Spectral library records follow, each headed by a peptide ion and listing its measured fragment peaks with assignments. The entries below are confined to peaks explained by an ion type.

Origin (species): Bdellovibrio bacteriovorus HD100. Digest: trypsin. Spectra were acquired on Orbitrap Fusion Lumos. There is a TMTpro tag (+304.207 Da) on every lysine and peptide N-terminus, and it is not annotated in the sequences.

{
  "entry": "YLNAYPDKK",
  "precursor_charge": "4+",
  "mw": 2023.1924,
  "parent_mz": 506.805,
  "mzs": [136.075, 228.134, 305.214, 365.904, 440.284, 442.314, 451.320, 468.278, 499.828, 548.354, 581.362, 667.409, 695.404, 738.444, 766.441],
  "intensities": [573, 36, 88, 86, 79, 181, 154, 456, 170, 999, 349, 55, 644, 96, 431],
  "ann": ["Y immonium", "internal LN", "tag ion", "y(4)^3", "a(1)", "y(2)^2", "y(1)", "b(1)", "y(3)^2", "y(4)^2", "b(2)", "a(3)", "b(3)", "a(4)", "b(4)"]
}
Confidence: 0.99

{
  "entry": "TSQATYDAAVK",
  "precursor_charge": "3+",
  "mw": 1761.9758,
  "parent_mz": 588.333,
  "mzs": [136.075, 237.123, 251.103, 258.108, 265.118, 279.097, 350.133, 380.145, 406.262, 451.183, 451.320, 475.284, 493.293, 550.388, 593.357, 603.341, 621.353, 621.425, 664.392, 692.389, 692.463, 765.443, 775.426, 793.437, 807.490, 1071.525],
  "intensities": [311, 81, 33, 34, 43, 181, 69, 176, 142, 50, 999, 48, 144, 615, 52, 50, 526, 323, 70, 551, 131, 38, 317, 336, 124, 71],
  "ann": ["Y immonium", "internal TY-CO", "internal YD-CO", "internal DAA", "internal TY", "internal YD", "internal YDA", "internal TYD", "b(1)", "internal ATYD", "y(1)", "b(2)-H2O", "b(2)", "y(2)", "a(3)", "b(3)-H2O", "b(3)", "y(3)", "a(4)", "b(4)", "y(4)", "a(5)", "b(5)-H2O", "b(5)", "y(5)", "b(7)"]
}
Confidence: 0.99